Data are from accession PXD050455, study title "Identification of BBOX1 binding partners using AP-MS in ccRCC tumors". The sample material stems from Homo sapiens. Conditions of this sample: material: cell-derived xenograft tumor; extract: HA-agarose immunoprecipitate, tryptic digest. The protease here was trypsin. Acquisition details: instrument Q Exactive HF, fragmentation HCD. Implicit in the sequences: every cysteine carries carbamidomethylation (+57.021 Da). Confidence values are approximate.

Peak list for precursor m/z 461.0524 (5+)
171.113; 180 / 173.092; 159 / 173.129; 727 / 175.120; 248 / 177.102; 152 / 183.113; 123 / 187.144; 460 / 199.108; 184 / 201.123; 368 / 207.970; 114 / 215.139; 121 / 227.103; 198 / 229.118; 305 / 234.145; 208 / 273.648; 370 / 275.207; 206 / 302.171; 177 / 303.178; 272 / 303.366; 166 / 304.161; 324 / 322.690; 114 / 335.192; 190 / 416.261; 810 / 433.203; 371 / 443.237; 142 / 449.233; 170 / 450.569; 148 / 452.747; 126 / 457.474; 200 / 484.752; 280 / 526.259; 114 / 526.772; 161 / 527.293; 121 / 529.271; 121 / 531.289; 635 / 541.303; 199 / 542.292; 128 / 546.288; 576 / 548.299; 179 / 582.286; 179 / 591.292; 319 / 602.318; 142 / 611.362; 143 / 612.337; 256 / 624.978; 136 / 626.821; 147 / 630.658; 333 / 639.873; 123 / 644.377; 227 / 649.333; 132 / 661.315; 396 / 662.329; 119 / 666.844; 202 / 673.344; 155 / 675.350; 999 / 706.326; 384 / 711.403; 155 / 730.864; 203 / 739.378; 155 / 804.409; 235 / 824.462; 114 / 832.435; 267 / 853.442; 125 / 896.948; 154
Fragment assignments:
234.15	y2 +SK
335.19	y3 +T
449.23	y4 +N
546.29	y5 +P
273.65	y5^2
626.82	y11^2
675.35	y12^2 +P
450.57	y12^3
739.38	y13^2 +Q
832.44	y15^2 +SV
896.95	y16^2 +E
630.66	y17^3 +P
673.34	y18^3 +K
171.11	b2 +LG
666.84	y12-NH3^2
730.86	y13-NH3^2
711.40	b13-H2O^2
Putative IDs:
#1 LGIKPESVQPHRPTTNPNTSK (99%)
Mods: none
Molecular formula: C99H165N31O32
Calculated mass: 2300.2237 Da
Mass error: +0.8 ppm
Backbone bonds with an ion: 12 of 20
Protein match: Cysteine and glycine-rich protein 2 (CSRP2, Q16527)
Position in protein: 88-108
Neutral mass: 2300.226 Da
Residues whose order the peaks leave open: L1-G2, S7-V8, H11-N16, S20-K21